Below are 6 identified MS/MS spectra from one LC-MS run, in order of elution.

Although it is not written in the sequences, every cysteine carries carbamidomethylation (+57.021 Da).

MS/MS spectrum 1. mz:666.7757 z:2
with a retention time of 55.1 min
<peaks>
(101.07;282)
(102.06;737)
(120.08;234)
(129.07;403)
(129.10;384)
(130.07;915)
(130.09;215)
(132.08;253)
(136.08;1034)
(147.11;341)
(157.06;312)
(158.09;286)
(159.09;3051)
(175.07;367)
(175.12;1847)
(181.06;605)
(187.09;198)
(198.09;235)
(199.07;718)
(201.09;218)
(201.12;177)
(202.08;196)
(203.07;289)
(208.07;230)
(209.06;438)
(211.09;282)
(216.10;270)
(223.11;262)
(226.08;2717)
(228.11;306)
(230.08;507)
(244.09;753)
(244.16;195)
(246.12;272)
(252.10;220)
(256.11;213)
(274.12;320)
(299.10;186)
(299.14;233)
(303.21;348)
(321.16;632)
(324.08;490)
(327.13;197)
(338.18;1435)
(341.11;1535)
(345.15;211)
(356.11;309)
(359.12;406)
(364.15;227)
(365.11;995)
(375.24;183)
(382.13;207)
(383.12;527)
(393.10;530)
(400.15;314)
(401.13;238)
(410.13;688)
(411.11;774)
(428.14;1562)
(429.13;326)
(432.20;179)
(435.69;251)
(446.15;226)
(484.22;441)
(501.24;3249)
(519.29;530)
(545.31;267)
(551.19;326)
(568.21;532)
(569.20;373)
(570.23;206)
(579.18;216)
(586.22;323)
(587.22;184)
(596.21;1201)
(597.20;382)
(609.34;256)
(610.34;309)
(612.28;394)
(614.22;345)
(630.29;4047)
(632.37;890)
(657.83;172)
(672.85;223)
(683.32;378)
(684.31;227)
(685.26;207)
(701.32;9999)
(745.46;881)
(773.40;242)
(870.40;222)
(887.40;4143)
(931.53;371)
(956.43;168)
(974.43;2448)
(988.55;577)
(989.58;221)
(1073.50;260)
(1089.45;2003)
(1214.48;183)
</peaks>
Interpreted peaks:
m/z 175.12: y1
m/z 338.18: y2
m/z 501.24: y3
m/z 630.29: y4
m/z 701.32: y5
m/z 887.40: y6
m/z 974.43: y7
m/z 1089.45: y8
m/z 244.09: b2
m/z 359.12: b3
m/z 446.15: b4
m/z 158.09: y1-NH3
m/z 321.16: y2-NH3
m/z 484.22: y3-NH3
m/z 612.28: y4-H2O
m/z 683.32: y5-H2O
m/z 435.69: y6-NH3++
m/z 956.43: y7-H2O
m/z 226.08: b2-H2O
m/z 341.11: b3-H2O
m/z 428.14: b4-H2O
m/z 614.22: b5-H2O
m/z 685.26: b6-H2O
m/z 102.06: a1
m/z 216.10: a2
m/z 175.07: int(DS-CO)
m/z 201.09: int(AE)
m/z 202.08: int(ND-CO)
m/z 203.07: int(DS)
m/z 230.08: int(ND)
m/z 246.12: int(SW-CO)
m/z 274.12: int(SW)
m/z 299.14: int(YY-CO)
m/z 327.13: int(YY)
m/z 364.15: int(AEY)
m/z 136.08: immonium Y
m/z 159.09: immonium W
Peptide: ENDSWAEYYR
Conf.: 0.99
Monoisotopic mass: 1331.5418 Da; Error: -3.7 ppm; Matched intensity: 67%; Observed mass: 1331.537 Da

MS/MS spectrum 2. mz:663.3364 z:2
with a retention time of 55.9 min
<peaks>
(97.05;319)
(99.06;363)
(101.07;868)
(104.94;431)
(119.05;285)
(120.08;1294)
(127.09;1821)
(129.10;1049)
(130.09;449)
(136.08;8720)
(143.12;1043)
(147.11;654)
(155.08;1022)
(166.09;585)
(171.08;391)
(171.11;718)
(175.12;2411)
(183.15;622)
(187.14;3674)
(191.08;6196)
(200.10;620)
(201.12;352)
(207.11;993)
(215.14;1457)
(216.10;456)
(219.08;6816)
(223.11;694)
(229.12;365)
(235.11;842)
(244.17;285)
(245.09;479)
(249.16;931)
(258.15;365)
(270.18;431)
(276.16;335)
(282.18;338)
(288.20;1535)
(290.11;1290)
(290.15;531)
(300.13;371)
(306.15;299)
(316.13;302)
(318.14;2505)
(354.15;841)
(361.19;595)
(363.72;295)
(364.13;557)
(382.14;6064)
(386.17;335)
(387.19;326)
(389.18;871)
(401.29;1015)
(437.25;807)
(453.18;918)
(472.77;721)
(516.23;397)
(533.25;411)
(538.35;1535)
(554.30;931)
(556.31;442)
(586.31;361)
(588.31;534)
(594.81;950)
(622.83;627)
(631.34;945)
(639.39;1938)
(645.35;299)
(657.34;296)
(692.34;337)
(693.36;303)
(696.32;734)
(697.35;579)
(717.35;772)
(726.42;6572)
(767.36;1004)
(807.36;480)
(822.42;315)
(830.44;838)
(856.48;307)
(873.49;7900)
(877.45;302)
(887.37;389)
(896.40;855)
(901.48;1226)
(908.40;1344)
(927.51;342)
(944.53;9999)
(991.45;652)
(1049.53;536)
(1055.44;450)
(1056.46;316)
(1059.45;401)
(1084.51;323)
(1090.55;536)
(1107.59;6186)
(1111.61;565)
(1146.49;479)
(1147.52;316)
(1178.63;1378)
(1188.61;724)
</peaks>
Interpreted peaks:
m/z 175.12: y1
m/z 288.20: y2
m/z 401.29: y3
m/z 538.35: y4
m/z 639.39: y5
m/z 726.42: y6
m/z 363.72: y6++
m/z 873.49: y7
m/z 437.25: y7++
m/z 944.53: y8
m/z 472.77: y8++
m/z 1107.59: y9
m/z 554.30: y9++
m/z 1178.63: y10
m/z 219.08: b2
m/z 382.14: b3
m/z 453.18: b4
m/z 927.51: y8-NH3
m/z 155.08: b2-CH4SO
m/z 318.14: b3-CH4SO
m/z 364.13: b3-H2O
m/z 389.18: b4-CH4SO
m/z 191.08: a2
m/z 354.15: a3
m/z 631.34: p-CH4SO++
m/z 207.11: int(AY-CO)
m/z 235.11: int(AY)
m/z 306.15: int(AYA)
m/z 120.08: immonium F
m/z 136.08: immonium Y
Peptide: M[Oxidation]AYAFSTHILR
Conf.: 0.99
Monoisotopic mass: 1324.6598 Da; Error: -1.2 ppm; Matched intensity: 65%; Observed mass: 1324.658 Da
Probable second peptide in the scan: TILDAQAQSYEAYQEEK [z=3] - y1 147.11, b2 215.14, y2 276.16, y4 533.25, y5 696.32, y6 767.36, y7 896.40, y9 1146.49

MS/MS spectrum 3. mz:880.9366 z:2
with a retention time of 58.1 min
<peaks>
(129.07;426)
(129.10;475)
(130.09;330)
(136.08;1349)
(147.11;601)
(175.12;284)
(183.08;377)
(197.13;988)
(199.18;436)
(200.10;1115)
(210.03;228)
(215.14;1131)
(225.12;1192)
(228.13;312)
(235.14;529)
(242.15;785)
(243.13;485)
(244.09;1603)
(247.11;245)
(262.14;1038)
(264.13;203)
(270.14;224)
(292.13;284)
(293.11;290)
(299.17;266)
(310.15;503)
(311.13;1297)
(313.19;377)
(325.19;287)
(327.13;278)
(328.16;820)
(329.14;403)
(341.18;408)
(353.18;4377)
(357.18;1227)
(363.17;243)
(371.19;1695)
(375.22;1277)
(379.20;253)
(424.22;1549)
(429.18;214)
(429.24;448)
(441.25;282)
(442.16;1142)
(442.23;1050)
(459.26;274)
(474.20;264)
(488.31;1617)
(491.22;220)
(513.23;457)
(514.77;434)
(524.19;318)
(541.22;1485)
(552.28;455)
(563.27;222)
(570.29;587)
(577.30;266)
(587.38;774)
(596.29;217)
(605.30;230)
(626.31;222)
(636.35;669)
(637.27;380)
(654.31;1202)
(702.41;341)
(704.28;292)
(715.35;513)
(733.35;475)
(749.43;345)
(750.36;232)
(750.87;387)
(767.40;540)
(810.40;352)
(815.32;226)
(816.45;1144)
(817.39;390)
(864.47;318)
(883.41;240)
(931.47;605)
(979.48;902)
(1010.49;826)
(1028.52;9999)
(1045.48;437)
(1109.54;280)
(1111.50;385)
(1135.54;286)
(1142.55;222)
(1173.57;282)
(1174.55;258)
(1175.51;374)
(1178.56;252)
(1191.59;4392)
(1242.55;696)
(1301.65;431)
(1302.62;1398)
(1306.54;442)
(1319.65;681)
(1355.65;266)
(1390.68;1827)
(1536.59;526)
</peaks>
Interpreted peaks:
m/z 147.11: y1
m/z 262.14: y2
m/z 375.22: y3
m/z 488.31: y4
m/z 587.38: y5
m/z 702.41: y6
m/z 816.45: y7
m/z 931.47: y8
m/z 1028.52: y9
m/z 514.77: y9++
m/z 1191.59: y10
m/z 596.29: y10++
m/z 1319.65: y11
m/z 1390.68: y12
m/z 243.13: b2
m/z 371.19: b3
m/z 442.23: b4
m/z 570.29: b5
m/z 733.35: b6
m/z 129.10: y1-H2O
m/z 130.09: y1-NH3
m/z 1173.57: y10-H2O
m/z 1174.55: y10-NH3
m/z 1302.62: y11-NH3
m/z 750.87: y13-H2O++
m/z 225.12: b2-H2O
m/z 353.18: b3-H2O
m/z 424.22: b4-H2O
m/z 552.28: b5-H2O
m/z 715.35: b6-H2O
m/z 215.14: a2
m/z 200.10: int(QA)
m/z 242.15: int(LQ)
m/z 264.13: int(QY-CO)
m/z 292.13: int(QY)
m/z 313.19: int(LQA)
m/z 327.13: int(PDN)
m/z 328.16: int(QAQ)
m/z 329.14: int(NDV)
m/z 363.17: int(AQY)
m/z 441.25: int(LQAQ)
m/z 442.16: int(PDND)
m/z 491.22: int(QAQY)
m/z 541.22: int(PDNDV)
m/z 654.31: int(PDNDVI)
m/z 136.08: immonium Y
Peptide: ELQAQYPDNDVILDK
Conf.: 0.99
Monoisotopic mass: 1759.8628 Da; Error: -2.4 ppm; Matched intensity: 69%; Observed mass: 1759.859 Da

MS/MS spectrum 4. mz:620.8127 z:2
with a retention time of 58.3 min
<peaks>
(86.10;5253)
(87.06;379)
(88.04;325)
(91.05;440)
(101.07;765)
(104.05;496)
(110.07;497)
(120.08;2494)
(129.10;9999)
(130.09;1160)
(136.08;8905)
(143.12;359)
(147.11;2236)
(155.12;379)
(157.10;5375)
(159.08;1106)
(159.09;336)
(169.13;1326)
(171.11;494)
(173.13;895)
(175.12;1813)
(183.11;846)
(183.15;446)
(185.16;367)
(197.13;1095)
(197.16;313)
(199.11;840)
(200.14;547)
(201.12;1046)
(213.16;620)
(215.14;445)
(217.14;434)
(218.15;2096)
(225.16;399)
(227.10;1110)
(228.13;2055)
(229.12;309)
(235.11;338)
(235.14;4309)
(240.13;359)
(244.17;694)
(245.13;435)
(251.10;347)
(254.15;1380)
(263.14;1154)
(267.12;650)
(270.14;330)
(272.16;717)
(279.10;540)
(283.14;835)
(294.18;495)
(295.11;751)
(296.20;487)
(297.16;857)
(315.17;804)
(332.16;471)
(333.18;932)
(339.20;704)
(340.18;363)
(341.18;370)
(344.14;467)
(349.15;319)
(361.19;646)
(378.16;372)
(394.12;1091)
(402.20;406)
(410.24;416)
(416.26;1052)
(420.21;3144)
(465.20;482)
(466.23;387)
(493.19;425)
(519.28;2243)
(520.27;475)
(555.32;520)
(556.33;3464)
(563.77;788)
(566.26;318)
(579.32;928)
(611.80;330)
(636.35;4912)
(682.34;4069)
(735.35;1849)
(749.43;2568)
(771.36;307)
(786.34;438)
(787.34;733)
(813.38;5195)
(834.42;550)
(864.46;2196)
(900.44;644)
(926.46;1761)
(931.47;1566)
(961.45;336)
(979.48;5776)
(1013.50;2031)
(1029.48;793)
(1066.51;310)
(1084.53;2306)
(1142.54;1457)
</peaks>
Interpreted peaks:
m/z 147.11: y1
m/z 218.15: y2
m/z 333.18: y3
m/z 420.21: y4
m/z 519.28: y5
m/z 682.34: y6
m/z 813.38: y7
m/z 926.46: y8
m/z 1013.50: y9
m/z 1084.53: y10
m/z 157.10: b2
m/z 228.13: b3
m/z 315.17: b4
m/z 130.09: y1-NH3
m/z 201.12: y2-NH3
m/z 402.20: y4-H2O
m/z 297.16: b4-H2O
m/z 410.24: b5-H2O
m/z 129.10: a2
m/z 200.14: a3
m/z 143.12: int(VA-CO)
m/z 159.08: int(AS)
m/z 171.11: int(VA)
m/z 254.15: int(ASL-H2O)
m/z 267.12: int(MY-CO)
m/z 272.16: int(ASL)
m/z 295.11: int(MY)
m/z 465.20: int(YVSD)
m/z 86.10: immonium L/I
m/z 88.04: immonium D
m/z 104.05: immonium M
m/z 136.08: immonium Y
Peptide: GVASLMYVSDAK
Conf.: 0.99
Monoisotopic mass: 1239.6169 Da; Error: -4.9 ppm; Matched intensity: 52%; Observed mass: 1239.611 Da
Probable second peptide in the scan: VYDDLGYGALR [z=2] - y1 175.12, y4 416.26, y5 579.32, y7 749.43, y8 864.46, y9 979.48, y10 1142.54

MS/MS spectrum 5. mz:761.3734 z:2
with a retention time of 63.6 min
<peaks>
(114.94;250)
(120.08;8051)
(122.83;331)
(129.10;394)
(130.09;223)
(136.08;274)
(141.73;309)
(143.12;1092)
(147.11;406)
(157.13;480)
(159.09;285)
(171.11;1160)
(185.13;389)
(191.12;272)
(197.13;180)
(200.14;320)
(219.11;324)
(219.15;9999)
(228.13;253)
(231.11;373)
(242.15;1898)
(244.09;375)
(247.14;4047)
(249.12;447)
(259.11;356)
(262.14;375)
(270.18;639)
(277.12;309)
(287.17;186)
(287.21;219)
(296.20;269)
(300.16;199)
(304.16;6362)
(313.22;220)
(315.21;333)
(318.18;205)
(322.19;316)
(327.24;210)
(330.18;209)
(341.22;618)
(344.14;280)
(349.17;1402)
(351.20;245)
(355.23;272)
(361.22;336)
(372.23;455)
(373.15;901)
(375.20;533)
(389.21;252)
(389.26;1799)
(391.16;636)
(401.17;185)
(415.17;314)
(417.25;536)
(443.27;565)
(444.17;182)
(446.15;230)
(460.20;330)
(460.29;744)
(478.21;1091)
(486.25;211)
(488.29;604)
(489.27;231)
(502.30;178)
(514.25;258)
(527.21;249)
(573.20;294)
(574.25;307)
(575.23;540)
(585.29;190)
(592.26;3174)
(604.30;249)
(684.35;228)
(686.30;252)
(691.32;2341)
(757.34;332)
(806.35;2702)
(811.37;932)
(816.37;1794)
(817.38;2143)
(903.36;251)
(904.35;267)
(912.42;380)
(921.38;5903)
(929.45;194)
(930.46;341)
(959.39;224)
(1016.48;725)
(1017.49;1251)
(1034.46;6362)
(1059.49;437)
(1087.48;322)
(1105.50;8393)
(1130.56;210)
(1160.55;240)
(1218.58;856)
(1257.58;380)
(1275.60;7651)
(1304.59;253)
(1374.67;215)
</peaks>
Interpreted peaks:
m/z 147.11: y1
m/z 262.14: y2
m/z 349.17: y3
m/z 478.21: y4
m/z 592.26: y5
m/z 691.32: y6
m/z 806.35: y7
m/z 921.38: y8
m/z 1034.46: y9
m/z 1105.50: y10
m/z 1218.58: y11
m/z 1275.60: y12
m/z 1374.67: y13
m/z 247.14: b2
m/z 304.16: b3
m/z 417.25: b4
m/z 488.29: b5
m/z 129.10: y1-H2O
m/z 130.09: y1-NH3
m/z 460.20: y4-H2O
m/z 574.25: y5-H2O
m/z 575.23: y5-NH3
m/z 903.36: y8-H2O
m/z 904.35: y8-NH3
m/z 1087.48: y10-H2O
m/z 219.15: a2
m/z 460.29: a5
m/z 143.12: int(GL-CO)
m/z 157.13: int(LA-CO)
m/z 171.11: int(GL)
m/z 185.13: int(LA)
m/z 242.15: int(GLA)
m/z 244.09: int(NE)
m/z 270.18: int(VGL)
m/z 300.16: int(ALD)
m/z 341.22: int(VGLA)
m/z 344.14: int(LDD)
m/z 355.23: int(GLAL)
m/z 444.17: int(DDVN)
m/z 446.15: int(NESD)
m/z 120.08: immonium F
Peptide: FVGLALDDVNESDK
Conf.: 0.99
Monoisotopic mass: 1520.7359 Da; Error: -2.4 ppm; Matched intensity: 77%; Observed mass: 1520.732 Da

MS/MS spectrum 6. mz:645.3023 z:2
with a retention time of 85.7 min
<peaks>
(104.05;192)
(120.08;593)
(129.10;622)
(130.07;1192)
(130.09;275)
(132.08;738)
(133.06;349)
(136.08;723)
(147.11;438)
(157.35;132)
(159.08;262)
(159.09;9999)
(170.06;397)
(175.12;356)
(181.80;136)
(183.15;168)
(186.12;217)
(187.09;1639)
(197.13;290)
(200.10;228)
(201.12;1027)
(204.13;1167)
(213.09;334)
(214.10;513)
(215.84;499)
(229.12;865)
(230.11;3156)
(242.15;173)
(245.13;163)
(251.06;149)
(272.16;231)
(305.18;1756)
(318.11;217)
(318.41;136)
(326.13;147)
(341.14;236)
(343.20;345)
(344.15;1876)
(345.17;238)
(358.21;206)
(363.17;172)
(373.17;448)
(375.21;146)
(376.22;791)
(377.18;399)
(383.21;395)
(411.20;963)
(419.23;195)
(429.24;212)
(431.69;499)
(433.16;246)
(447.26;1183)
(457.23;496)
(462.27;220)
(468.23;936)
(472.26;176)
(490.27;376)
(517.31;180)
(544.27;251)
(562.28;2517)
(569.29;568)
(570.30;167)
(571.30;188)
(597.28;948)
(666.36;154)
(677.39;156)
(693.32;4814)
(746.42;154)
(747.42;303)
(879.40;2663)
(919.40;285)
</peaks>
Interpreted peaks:
m/z 147.11: y1
m/z 204.13: y2
m/z 305.18: y3
m/z 376.22: y4
m/z 447.26: y5
m/z 562.28: y6
m/z 693.32: y7
m/z 879.40: y8
m/z 411.20: b3
m/z 597.28: b4
m/z 129.10: y1-H2O
m/z 130.09: y1-NH3
m/z 186.12: y2-H2O
m/z 358.21: y4-H2O
m/z 544.27: y6-H2O
m/z 431.69: y8-NH3++
m/z 197.13: a2
m/z 383.21: a3
m/z 569.29: a4
m/z 159.08: int(TG)
m/z 230.11: int(ATG)
m/z 318.11: int(MDA)
m/z 345.17: int(WW-CO)
m/z 373.17: int(WW)
m/z 433.16: int(WMD)
m/z 104.05: immonium M
m/z 159.09: immonium W
Peptide: [Gln->pyro-Glu]-QLWWMDAATGK
Conf.: 0.99
Monoisotopic mass: 1288.5910 Da; Error: -0.8 ppm; Matched intensity: 66%; Observed mass: 1288.590 Da

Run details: Organism(s): Segatella baroniae B14. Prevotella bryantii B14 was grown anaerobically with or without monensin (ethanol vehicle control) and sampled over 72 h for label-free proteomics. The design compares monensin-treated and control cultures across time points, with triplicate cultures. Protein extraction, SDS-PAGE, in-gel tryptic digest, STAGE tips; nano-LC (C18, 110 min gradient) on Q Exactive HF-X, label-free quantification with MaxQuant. The sample: strain: B14; material: cells; medium: M2-B. The protein sample was treated with trypsin for digestion. The technique used to fragment the peptides was HCD.